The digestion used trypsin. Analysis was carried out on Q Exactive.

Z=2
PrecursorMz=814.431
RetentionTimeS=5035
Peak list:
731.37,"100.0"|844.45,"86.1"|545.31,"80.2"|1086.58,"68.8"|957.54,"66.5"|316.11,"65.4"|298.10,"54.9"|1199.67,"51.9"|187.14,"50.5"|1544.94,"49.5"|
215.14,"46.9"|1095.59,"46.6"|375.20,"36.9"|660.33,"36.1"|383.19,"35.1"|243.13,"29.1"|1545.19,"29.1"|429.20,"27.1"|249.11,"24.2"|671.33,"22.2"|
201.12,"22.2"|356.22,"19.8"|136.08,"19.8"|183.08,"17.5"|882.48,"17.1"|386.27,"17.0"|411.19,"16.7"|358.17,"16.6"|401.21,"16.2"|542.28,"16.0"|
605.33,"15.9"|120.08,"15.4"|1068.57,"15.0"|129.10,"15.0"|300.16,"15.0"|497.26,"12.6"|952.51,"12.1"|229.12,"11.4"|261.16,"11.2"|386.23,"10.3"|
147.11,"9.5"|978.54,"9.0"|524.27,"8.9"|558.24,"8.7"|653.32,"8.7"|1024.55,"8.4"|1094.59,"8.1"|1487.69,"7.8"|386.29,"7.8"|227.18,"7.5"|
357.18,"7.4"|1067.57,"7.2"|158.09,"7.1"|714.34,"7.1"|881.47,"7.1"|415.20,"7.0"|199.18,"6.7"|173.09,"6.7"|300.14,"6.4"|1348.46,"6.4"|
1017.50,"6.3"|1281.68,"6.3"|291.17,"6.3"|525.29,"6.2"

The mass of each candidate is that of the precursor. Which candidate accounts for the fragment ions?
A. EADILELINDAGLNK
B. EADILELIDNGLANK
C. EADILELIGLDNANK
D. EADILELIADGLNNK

EADILELIADGLNNK, candidate D. Matching the b and y ions to the spectrum gives 11 for A, 11 for B, 11 for C and 14 for D.

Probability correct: 99%
Assignments: 129.10 -> y1-H2O+; 147.11 -> y1+; 173.09 -> a2+; 183.08 -> b2-H2O+; 199.18 -> int(IL-CO); 201.12 -> int(DI-CO); 227.18 -> int(IL); 229.12 -> int(DI); 243.13 -> int(LE); 261.16 -> y2+; 298.10 -> b3-H2O+; 300.16 -> int(ADI); 316.11 -> b3+; 356.22 -> int(ILE); 357.18 -> int(IADG); 358.17 -> y3-NH3+; 375.20 -> y3+; 401.21 -> a4+; 411.19 -> b4-H2O+; 429.20 -> b4+; 524.27 -> b5-H2O+; 542.28 -> b5+; 545.31 -> y5+; 653.32 -> b6-H2O+; 660.33 -> y6+; 671.33 -> b6+; 714.34 -> y7-NH3+; 731.37 -> y7+; 844.45 -> y8+; 957.54 -> y9+; 1068.57 -> y10-H2O+; 1086.58 -> y10+; 1199.67 -> y11+
Probable co-eluting peptide: TLMSVAAAYLNSLSGK, charge 2, m/z 813.43; its peaks: 215.14 -> b2+; 291.17 -> y3+; 605.33 -> y6+; 881.47 -> y8+; 952.51 -> y9+; 1094.59 -> y11+